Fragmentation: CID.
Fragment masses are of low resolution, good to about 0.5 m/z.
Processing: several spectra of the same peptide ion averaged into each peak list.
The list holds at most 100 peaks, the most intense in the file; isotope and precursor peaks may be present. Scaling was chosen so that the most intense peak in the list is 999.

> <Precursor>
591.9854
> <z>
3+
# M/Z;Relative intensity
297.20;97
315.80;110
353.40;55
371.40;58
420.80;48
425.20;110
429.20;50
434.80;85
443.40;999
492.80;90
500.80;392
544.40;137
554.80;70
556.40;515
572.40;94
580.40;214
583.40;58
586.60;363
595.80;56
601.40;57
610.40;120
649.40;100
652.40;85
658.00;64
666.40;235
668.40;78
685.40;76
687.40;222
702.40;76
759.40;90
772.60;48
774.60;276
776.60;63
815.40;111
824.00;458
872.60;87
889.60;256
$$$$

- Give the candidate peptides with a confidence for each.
  KLEKGESIDSMIPAQK (99%)

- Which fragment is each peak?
  353.40 b3-H2O, 371.40 b3, 443.40 y4 or b8++, 500.80 b9++ or b14+++, 544.40 b10++, 556.40 y5 or b5, 666.40 b12++, 668.40 b6-NH3, 685.40 b6, 687.40 y6, 702.40 y13++, 772.60 b7, 774.60 y7, 889.60 y8

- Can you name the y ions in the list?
  y6, y7, y8 and y13.

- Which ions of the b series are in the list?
  b3, b6, b7, b10 and b12.